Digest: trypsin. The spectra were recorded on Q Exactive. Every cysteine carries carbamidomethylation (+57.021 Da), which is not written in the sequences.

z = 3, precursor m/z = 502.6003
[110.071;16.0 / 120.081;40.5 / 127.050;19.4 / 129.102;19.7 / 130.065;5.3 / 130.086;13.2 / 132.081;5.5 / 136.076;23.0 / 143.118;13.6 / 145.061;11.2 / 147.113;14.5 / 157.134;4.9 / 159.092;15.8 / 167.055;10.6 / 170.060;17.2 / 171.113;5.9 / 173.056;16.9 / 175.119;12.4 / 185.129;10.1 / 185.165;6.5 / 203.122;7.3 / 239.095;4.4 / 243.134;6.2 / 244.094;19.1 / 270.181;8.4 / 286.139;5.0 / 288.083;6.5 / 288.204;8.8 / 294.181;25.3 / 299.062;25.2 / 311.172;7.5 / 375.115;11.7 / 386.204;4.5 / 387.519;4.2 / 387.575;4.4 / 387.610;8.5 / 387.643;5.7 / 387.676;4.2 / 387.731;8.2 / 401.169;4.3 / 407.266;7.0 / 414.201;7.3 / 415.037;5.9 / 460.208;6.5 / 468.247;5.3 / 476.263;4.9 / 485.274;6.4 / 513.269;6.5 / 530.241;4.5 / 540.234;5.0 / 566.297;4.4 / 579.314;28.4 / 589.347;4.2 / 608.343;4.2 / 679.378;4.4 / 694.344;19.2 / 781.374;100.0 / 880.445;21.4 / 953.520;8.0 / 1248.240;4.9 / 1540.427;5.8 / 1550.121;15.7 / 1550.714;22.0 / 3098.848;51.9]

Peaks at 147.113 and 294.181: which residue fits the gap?
Gap 147.068: phenylalanine (F), residue mass 147.068.

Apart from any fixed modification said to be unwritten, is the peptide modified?
None.

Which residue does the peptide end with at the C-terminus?
The residue is lysine (K).

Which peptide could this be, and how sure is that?
GDALVGIVSDGDLFK
Match confidence: 0.99
Other contenders: n/a

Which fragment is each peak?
[(120.081, "imm F"), (129.102, "y(1)-H2O+"), (130.086, "y(1)-NH3+"), (143.118, "int(GI-CO)"), (145.061, "a(2)+"), (147.113, "y(1)+"), (157.134, "int(AL-CO)"), (171.113, "int(GI)"), (173.056, "b(2)+"), (185.129, "int(AL)"), (244.094, "b(3)+"), (270.181, "int(LVG)"), (286.139, "int(GDL)"), (288.083, "int(DGD)"), (294.181, "y(2)+"), (375.115, "int(SDGD)"), (401.169, "int(DGDL)"), (407.266, "y(3)+"), (485.274, "a(6)+"), (513.269, "b(6)+"), (579.314, "y(5)+"), (608.343, "b(7)-H2O+"), (694.344, "y(6)+"), (781.374, "y(7)+"), (880.445, "y(8)+")]

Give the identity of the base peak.
The annotation at m/z 781.374 is y(7)+, which stands for the last 7 residues (SDGDLFK), charge 1+.

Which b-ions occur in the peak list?
b2, b3 and b6.

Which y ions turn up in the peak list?
y1, y2, y3, y5, y6, y7 and y8.